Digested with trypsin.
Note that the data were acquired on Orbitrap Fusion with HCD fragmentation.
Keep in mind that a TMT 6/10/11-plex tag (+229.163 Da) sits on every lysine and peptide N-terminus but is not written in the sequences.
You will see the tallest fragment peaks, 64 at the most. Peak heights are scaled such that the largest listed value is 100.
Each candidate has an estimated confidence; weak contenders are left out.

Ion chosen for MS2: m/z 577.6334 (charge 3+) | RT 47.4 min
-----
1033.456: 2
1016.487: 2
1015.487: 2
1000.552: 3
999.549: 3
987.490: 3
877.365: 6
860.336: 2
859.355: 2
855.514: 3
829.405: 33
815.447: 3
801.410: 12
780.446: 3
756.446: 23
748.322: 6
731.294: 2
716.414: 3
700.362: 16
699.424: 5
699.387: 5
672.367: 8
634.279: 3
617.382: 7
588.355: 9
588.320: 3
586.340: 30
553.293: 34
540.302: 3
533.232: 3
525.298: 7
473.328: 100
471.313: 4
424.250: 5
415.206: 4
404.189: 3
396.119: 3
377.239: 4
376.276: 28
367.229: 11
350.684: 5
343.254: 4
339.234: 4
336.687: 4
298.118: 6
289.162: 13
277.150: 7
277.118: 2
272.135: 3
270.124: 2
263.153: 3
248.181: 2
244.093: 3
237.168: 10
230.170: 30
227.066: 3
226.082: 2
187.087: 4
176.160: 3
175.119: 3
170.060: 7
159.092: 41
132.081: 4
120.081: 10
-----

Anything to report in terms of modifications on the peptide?
Negative.

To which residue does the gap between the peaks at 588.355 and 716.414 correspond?
For a gap of 128.059, the match is glutamine (Q), with residue mass 128.059.

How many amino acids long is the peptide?
A total of 10 residues.

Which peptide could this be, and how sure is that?
HGEFEWQDPK
Conf.: near certain, 99%

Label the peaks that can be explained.
y1 (376.276) | y2 (473.328) | y2 2+ (237.168) | y3 (588.355) | y4 (716.414) | b1 (367.229) | b2 (424.250) | b3 (553.293) | b3 2+ (277.150) | b4 (700.362) | b4 2+ (350.684) | b5 (829.405) | b5 2+ (415.206) | b6 (1015.487) | y4-NH3 (699.387) | a1 (339.234) | a3 (525.298) | a4 (672.367) | a5 (801.410) | a6 (987.490) | int(QD) (244.093) | int(EF) (277.118) | immonium F (120.081) | immonium W (159.092) | cleaved tag (230.170) | b6 isotope (1016.487)

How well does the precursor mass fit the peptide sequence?
The calculated m/z comes out at 577.6349, for an error of -2.7 ppm.

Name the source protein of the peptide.
Adrenodoxin-like protein 1, mitochondrial (Fdx1, P37193), residues 42 to 51 (shared; other genes: 1).

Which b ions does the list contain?
b1, b2, b3, b4, b5 and b6.